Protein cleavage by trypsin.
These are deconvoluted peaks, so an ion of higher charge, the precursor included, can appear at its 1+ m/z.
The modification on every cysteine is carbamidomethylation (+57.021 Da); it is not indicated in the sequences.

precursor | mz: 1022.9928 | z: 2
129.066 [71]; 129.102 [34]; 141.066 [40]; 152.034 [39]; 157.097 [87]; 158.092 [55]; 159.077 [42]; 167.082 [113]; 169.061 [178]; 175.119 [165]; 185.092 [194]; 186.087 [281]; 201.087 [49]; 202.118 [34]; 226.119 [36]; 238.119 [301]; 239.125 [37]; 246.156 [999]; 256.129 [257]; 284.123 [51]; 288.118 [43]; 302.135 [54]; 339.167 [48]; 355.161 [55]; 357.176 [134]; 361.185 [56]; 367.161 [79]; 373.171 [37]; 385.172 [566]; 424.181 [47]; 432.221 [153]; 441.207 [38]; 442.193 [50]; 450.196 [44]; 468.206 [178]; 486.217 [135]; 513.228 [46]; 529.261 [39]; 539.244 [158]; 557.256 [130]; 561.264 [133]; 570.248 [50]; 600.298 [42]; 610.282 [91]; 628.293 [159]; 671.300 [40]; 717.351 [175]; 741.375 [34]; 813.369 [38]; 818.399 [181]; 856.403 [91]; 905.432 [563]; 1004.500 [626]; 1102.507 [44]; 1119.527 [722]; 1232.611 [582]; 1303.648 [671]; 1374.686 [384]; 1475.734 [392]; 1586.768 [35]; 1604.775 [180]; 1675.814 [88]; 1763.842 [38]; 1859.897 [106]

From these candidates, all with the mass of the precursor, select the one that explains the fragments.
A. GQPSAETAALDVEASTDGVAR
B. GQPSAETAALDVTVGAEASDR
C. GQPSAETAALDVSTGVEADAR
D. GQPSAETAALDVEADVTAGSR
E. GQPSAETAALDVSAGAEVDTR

GQPSAETAALDVSTGVEADAR (C). Matched b and y ions by option: 17 for A, 16 for B, 22 for C, 16 for D and 17 for E.

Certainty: 99%
Peaks accounted for:
mz,ion
246.156,y2+
1119.527,y11+
1303.648,y13+
1004.500,y10+
1232.611,y12+
385.172,internal PSAE
905.432,y9+
1475.734,y15+
1374.686,y14+
238.119,internal PSA-H2O
186.087,b2+
256.129,internal PSA
185.092,internal PS
818.399,y8+
1604.775,y16+
169.061,b2-NH3+
717.351,y7+
175.119,y1+
432.221,y4+
486.217,internal PSAET
357.176,internal GVEA
561.264,y5+
557.256,internal PSAETA
167.082,internal PS-H2O
1859.897,y19+
1675.814,y17+
157.097,internal GV
361.185,y3+
158.092,a2+
302.135,internal AET
284.123,internal AET-H2O
570.248,b6+
201.087,internal AE
424.181,b5-NH3+
1102.507,y11-NH3+
288.118,internal SAE
159.077,internal SA
141.066,internal SA-H2O
671.300,b7+
813.369,b9+
441.207,b5+
373.171,internal AETA
226.119,internal QP
1586.768,y16-H2O+
129.102,internal GV-CO